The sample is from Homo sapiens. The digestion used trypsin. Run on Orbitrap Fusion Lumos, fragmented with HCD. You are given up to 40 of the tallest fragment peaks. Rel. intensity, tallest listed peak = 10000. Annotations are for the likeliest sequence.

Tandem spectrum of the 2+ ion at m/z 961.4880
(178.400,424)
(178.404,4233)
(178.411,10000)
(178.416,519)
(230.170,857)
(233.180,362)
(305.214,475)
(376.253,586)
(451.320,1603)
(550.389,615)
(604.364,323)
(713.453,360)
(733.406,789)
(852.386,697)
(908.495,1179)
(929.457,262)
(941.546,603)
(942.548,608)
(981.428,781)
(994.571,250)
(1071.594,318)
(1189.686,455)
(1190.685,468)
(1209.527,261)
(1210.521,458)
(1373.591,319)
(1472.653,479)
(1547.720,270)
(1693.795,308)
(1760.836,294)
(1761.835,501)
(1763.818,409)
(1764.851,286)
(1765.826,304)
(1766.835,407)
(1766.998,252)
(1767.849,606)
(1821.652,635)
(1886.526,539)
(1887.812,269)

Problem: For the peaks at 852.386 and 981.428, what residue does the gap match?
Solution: The spacing of 129.042 matches glutamate (E), whose residue mass is 129.043.

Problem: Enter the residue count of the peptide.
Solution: 11 amino acid residues.

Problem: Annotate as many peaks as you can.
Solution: 305.214: cleaved tag | 376.253: b1 | 451.320: y1 | 550.389: y2 | 713.453: y3 | 852.386: b5 | 941.546: y5 | 942.548: y5+i | 981.428: b6 | 1209.527: b8

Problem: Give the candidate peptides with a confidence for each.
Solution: [+304.2071]-ASNC[+57.0215]DEPMYVK[+304.2071] [0.99]

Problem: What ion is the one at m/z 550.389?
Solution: m/z 550.389 = y2; the last 2 residues (VK), charge 1+.

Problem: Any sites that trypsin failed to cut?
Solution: None were missed.

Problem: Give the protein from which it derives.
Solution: Small ribosomal subunit protein eS12 (RPS12, P25398), residues 53 to 63.